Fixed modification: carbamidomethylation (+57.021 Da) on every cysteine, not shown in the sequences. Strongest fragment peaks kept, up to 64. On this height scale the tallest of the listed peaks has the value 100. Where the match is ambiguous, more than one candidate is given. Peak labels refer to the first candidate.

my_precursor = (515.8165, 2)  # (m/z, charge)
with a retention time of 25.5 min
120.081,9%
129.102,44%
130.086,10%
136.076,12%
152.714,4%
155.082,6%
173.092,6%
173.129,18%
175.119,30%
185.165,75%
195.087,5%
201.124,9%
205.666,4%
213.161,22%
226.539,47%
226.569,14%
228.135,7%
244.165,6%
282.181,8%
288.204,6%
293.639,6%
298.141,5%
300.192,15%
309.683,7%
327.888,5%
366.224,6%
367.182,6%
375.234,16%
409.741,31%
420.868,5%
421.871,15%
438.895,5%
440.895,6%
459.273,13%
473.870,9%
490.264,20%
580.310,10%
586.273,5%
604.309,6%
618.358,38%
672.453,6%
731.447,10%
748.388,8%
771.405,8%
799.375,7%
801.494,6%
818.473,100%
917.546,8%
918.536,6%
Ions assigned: 818.473: y_7; 185.165: a_2; 618.358: y_5; 409.741: y_7 2+; 175.119: y_1; 213.161: b_2; 490.264: y_4; 173.129: SL-CO internal; 375.234: y_3; 300.192: b_3; 459.273: y_8 2+; 731.447: y_6; 201.124: SL internal; 282.181: b_3-H2O; 917.546: y_8; 309.683: y_5 2+; 366.224: y_6 2+
Rank 1: LVSLKDTVR
Posterior probability: 0.99
Also possible: -
Modified residues: none | Molecular formula: C45H83N13O14 | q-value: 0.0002 | Protein match: ATP synthase subunit beta (FOMPIDRAFT_159522, S8FSB8) | Location: 491-499 | Precursor neutral mass: 1029.618 Da

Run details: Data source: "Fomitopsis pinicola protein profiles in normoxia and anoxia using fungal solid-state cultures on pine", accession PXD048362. Taxon: Fomitopsis pinicola. Digestion of the proteins employed trypsin. MS instrument: Orbitrap Exploris 480.